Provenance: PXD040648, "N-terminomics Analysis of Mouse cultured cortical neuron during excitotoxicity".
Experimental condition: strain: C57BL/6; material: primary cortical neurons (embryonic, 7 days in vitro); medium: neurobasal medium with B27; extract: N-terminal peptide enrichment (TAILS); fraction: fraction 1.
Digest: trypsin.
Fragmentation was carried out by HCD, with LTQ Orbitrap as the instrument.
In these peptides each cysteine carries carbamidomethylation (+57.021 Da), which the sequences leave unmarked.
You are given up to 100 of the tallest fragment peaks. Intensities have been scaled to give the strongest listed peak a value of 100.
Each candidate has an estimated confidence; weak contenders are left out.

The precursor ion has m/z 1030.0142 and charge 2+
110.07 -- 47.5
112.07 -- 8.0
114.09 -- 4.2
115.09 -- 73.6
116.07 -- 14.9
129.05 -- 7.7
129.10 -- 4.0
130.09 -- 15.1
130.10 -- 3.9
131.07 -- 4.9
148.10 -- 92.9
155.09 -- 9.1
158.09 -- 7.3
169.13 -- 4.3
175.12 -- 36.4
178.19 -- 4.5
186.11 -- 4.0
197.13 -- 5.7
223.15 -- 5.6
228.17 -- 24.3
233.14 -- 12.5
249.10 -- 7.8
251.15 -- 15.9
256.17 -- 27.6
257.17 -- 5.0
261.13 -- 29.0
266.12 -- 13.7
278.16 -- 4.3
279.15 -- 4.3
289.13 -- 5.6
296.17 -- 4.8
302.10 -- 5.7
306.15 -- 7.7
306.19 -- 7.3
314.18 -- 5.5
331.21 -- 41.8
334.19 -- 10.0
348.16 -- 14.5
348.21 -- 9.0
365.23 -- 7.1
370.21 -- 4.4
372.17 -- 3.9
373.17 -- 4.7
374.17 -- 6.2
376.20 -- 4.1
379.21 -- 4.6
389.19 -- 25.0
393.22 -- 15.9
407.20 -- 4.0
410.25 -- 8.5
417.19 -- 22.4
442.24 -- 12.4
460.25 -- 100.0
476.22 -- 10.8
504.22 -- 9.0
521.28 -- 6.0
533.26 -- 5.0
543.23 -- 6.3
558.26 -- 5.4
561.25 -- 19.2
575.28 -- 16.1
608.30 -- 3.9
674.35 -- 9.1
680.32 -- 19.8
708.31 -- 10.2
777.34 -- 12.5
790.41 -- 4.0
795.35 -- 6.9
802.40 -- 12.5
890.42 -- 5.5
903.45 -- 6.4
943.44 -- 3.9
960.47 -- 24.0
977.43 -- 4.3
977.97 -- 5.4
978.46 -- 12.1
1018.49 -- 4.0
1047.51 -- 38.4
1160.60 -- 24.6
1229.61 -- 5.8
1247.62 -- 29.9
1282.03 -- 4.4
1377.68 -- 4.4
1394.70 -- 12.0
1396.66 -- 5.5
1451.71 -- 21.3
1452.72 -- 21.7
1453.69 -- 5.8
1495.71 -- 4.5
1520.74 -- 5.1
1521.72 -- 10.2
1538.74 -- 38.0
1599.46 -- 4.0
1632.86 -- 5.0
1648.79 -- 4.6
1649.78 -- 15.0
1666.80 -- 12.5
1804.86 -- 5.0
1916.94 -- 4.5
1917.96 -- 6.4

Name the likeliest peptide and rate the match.
[Dimethyl]-NLHQSGFSLSGTQVDEGVR
Match probability: 90%
Next best: n/a

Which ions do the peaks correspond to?
m/z 110.07: immonium H
m/z 115.09: a1
m/z 158.09: y1-NH3
m/z 175.12: y1
m/z 223.15: int. LH-CO
m/z 228.17: a2
m/z 251.15: int. LH
m/z 256.17: b2
m/z 266.12: int. HQ
m/z 302.10: int. DEG
m/z 314.18: y3-NH3
m/z 331.21: y3
m/z 365.23: a3
m/z 376.20: b3-NH3
m/z 379.21: int. LHQ
m/z 393.22: b3
m/z 442.24: y4-H2O
m/z 460.25: y4
m/z 521.28: b4
m/z 558.26: y5-NH3
m/z 575.28: y5
m/z 674.35: y6
m/z 802.40: y7
m/z 903.45: y8
m/z 943.44: y9-NH3
m/z 960.47: y9
m/z 1047.51: y10
m/z 1160.60: y11
m/z 1229.61: y12-H2O
m/z 1247.62: y12
m/z 1394.70: y13
m/z 1451.71: y14
m/z 1452.72: y14 isotope
m/z 1520.74: y15-H2O
m/z 1521.72: y15-NH3
m/z 1538.74: y15
m/z 1648.79: y16-H2O
m/z 1649.78: y16-NH3
m/z 1666.80: y16
m/z 1916.94: y18
m/z 1917.96: y18 isotope

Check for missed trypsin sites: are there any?
There are none.

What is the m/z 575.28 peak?
At m/z 575.28 the ion is y5, which denotes the last 5 residues (DEGVR), charge 1+.

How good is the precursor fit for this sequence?
With a calculated m/z of 1030.0138, the error comes to +0.4 ppm.